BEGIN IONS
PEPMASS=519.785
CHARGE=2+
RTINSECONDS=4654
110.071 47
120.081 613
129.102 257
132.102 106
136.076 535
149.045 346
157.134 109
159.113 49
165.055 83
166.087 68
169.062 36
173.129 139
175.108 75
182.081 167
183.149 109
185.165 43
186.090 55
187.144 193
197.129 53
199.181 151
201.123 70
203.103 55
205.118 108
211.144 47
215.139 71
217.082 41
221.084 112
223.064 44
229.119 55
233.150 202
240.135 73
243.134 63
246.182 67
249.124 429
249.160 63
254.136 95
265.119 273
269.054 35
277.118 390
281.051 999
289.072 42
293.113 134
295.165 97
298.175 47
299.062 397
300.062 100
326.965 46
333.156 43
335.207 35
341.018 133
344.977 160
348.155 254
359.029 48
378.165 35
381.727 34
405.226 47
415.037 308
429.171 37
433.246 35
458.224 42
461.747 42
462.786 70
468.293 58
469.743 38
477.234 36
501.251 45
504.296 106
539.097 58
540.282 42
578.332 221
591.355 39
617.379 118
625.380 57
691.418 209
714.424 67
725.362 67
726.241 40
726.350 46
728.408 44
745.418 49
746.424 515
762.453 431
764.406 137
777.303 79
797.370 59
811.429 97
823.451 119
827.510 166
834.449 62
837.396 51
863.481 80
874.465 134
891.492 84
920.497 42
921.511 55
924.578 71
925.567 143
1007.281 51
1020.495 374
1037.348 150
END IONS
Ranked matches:
  FEAIGFQKV, 99%
Molecular formula: C50H75N11O13; Calculated mass: 1037.5546 Da; Backbone bonds with an ion: 5 of 8; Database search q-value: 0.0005; Protein match: UBX domain-containing protein 6 (UBXN6, Q9BZV1); Residues: 218-226; Taxon: Homo sapiens; Order taken from the database: G5-Q7, K8-V9
Annotated peaks:
* 120.081 = imm(F)
* 246.182 = y2
* 249.124 = a2
* 277.118 = b2
* 333.156 = internal-GFQ
* 348.155 = b3
* 381.727 = y7^2+
* 578.332 = y5
* 691.418 = y6
* 745.418 = y7-17
* 762.453 = y7
* 874.465 = y8-17
* 891.492 = y8

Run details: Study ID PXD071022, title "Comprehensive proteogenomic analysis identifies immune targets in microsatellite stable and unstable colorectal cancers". Sample origin: Homo sapiens. Sample conditions: material: primary tumor tissue (large intestine); clinical group: mucinous adenocarcinoma; extract: HLA class I peptides (W6/32 immunoprecipitation). The experiment did not involve protease digestion of the sample. The experiment used Orbitrap Ascend as its mass spectrometer.